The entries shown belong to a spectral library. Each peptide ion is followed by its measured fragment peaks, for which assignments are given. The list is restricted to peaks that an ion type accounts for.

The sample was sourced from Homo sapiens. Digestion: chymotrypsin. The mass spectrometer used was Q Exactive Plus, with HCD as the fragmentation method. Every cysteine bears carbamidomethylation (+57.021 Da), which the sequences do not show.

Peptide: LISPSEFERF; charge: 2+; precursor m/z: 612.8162
102.055 2 imm. E
120.081 11 imm. F
157.097 15 SP-CO internal
166.087 5 y1
167.081 2 SP-H2O internal
173.128 4 IS-CO internal
185.092 16 SP internal
189.087 2 SE-CO internal
199.181 95 a2
201.123 9 IS internal
217.081 3 SE internal
227.175 41 b2
254.114 2 SPS-H2O internal
272.124 3 SPS internal
296.197 2 b3-H2O
314.208 11 b3
322.187 7 y2
398.684 2 y6-H2O^2
401.167 2 SPSE internal
447.213 2 y7-H2O^2
451.229 5 y3
456.217 41 y7^2
490.726 6 y8-H2O^2
499.732 14 y8^2
598.299 17 y4
727.340 12 y5
746.344 2 PSEFER internal
796.360 3 y6-H2O
814.372 33 y6
894.393 2 y7-NH3
911.425 52 y7
980.441 4 y8-H2O
981.437 4 y8-NH3
998.458 100 y8
1111.541 5 y9
Certainty: 99%

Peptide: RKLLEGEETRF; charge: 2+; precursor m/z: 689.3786
112.087 6 imm. R-NH3
120.081 4 imm. F
166.086 3 y1
268.177 5 b2-NH3
285.203 4 b2
305.160 7 y2-NH3
398.286 3 b3
406.208 3 y3-NH3
423.234 73 y3
511.371 6 b4
552.278 13 y4
598.326 13 b10-NH3^2
606.838 26 b10^2
607.335 37 b10^2+i
611.327 6 y10^2
623.390 3 b5-NH3
640.414 21 b5
680.372 13 parent-H2O^2
680.866 100 parent-NH3^2
738.341 24 y6
826.478 15 b7
867.383 5 y7
927.523 10 a8
938.499 5 b8-NH3
955.519 45 b8
980.468 6 y8
1056.570 4 b9
1093.553 10 y9
1221.649 13 y10
Certainty: 99%

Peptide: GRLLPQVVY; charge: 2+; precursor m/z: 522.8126
101.071 9 imm. Q
136.075 27 imm. Y
182.081 41 y1
212.139 9 b4-NH3^2
269.180 13 b5^2
281.149 24 y2
325.187 7 PQV internal
333.208 35 b6^2
374.229 6 b7-NH3^2
382.741 18 b7^2
412.303 5 a4
440.296 24 b4
637.411 6 a6
665.408 90 b6
736.481 64 a7
764.476 100 b7
835.551 10 a8
863.543 18 b8
Certainty: 99%

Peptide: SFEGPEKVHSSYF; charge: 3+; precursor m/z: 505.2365
102.055 4 imm. E
110.071 13 imm. H
120.081 84 imm. F
136.075 31 imm. Y
166.086 41 y1
207.112 100 a2
223.107 3 SY-CO internal
227.102 4 PE internal
235.107 22 b2
237.134 4 VH internal
249.123 3 FE-CO internal
251.103 3 SY internal
277.118 4 FE internal
329.149 9 y2
364.151 3 b3
540.758 5 b10-H2O^2
547.266 4 y9^2
549.764 6 b10^2
575.777 10 y10^2
584.274 9 b11-H2O^2
631.292 7 y11-H2O^2
874.429 3 b8
Certainty: 99%

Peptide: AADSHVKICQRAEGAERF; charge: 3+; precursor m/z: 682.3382
110.071 27 imm. H
115.087 19 a2
143.081 14 b2
225.098 12 SH internal
237.134 6 HV internal
258.107 9 b3
322.186 10 y2
324.166 7 SHV internal
454.202 24 a5
464.188 13 b5-H2O
482.197 31 b5
553.271 12 a6
579.287 11 y5
581.264 26 b6
596.637 61 y15^3
612.282 24 y10^2
658.655 21 y17^3
668.823 26 y11^2
676.335 22 parent-H2O^3
676.665 39 parent-NH3^3
709.367 11 b7
732.870 100 y12^2
779.365 7 y7
782.405 93 y13^2
850.931 26 y14^2
894.453 12 y15^2
951.963 16 y16^2
Certainty: 99%

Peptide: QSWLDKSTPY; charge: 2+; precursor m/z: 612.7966
101.071 8 a1
136.076 24 imm. Y
159.092 31 imm. W
182.081 11 y1
188.103 8 a2
198.088 13 b2-H2O
199.072 4 b2-NH3
216.098 13 b2
216.133 4 KS internal
244.130 6 DK internal
279.134 100 y2
380.183 5 y3
384.165 5 b3-H2O
385.150 7 b3-NH3
402.174 4 b3
432.207 6 DKST internal
497.246 5 b4-H2O
498.240 4 b4-NH3
595.301 6 y5
603.792 13 parent-H2O^2
710.332 10 y6
740.375 5 b6-H2O
823.423 6 y7
928.447 6 b8-H2O
1009.500 5 y8
Certainty: 99%